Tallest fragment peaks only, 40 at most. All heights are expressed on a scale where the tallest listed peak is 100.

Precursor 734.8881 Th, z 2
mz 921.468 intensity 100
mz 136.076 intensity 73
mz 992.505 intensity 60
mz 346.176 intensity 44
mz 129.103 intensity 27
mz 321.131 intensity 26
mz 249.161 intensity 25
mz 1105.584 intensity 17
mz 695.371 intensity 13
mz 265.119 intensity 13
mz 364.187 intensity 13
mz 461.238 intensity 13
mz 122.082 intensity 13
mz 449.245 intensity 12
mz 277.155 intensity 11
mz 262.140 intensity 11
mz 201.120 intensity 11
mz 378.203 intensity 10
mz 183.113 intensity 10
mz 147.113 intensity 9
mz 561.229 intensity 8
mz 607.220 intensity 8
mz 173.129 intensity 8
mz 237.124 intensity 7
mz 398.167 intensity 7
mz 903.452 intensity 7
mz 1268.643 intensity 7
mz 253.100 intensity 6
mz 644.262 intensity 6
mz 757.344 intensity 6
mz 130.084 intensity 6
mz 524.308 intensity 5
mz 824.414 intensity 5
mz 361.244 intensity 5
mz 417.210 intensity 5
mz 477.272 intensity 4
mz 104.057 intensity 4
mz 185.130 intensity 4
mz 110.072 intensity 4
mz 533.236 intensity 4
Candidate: VTYIAPEGNYTLK, probability 0.99
Mods: none
Chemical formula: C68H105N15O21
Calculated monoisotopic mass: 1467.7609 Da
Precursor mass error: +0.5 ppm
Intensity explained: 83%
Bonds covered: 9 of 12
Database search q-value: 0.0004
Precursor neutral mass: 1467.762 Da
Residues whose order the peaks leave open: V1-T2, G8-N9, T11-L12
Annotated peaks:
mz 921.468 intensity 100 y8
mz 136.076 intensity 73 immonium Y
mz 992.505 intensity 60 y9
mz 346.176 intensity 44 b3-18
mz 129.103 intensity 27 y1-18
mz 321.131 intensity 26 unassigned
mz 249.161 intensity 25 int. YI-28
mz 1105.584 intensity 17 y10
mz 695.371 intensity 13 y6
mz 265.119 intensity 13 int. TY
mz 364.187 intensity 13 b3
mz 461.238 intensity 13 y8(2+)
mz 122.082 intensity 13 unassigned
mz 449.245 intensity 12 unassigned
mz 277.155 intensity 11 int. YI
mz 262.140 intensity 11 unassigned
mz 201.120 intensity 11 b2
mz 378.203 intensity 10 int. TYI
mz 183.113 intensity 10 b2-18
mz 147.113 intensity 9 y1
mz 561.229 intensity 8 int. PEGNY
mz 607.220 intensity 8 unassigned
mz 173.129 intensity 8 a2
mz 237.124 intensity 7 int. TY-28
mz 398.167 intensity 7 int. PEGN
mz 903.452 intensity 7 y8-18
mz 1268.643 intensity 7 y11
mz 253.100 intensity 6 unassigned
mz 644.262 intensity 6 unassigned
mz 757.344 intensity 6 unassigned
mz 130.084 intensity 6 y1-17
mz 524.308 intensity 5 y4
mz 824.414 intensity 5 y7
mz 361.244 intensity 5 y3
mz 417.210 intensity 5 unassigned
mz 477.272 intensity 4 b4
mz 104.057 intensity 4 unassigned
mz 185.130 intensity 4 int. IA
mz 110.072 intensity 4 unassigned
mz 533.236 intensity 4 unassigned

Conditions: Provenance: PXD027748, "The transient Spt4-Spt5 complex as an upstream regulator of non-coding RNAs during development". The sample material stems from Paramecium tetraurelia. Experimental condition: material: whole-cell extract; time: beginning of sexual cycle (meiosis); medium: WGP medium, then starved; extract: anti-FLAG immunoprecipitate. Proteins were proteolysed with trypsin. MS instrument: Q Exactive.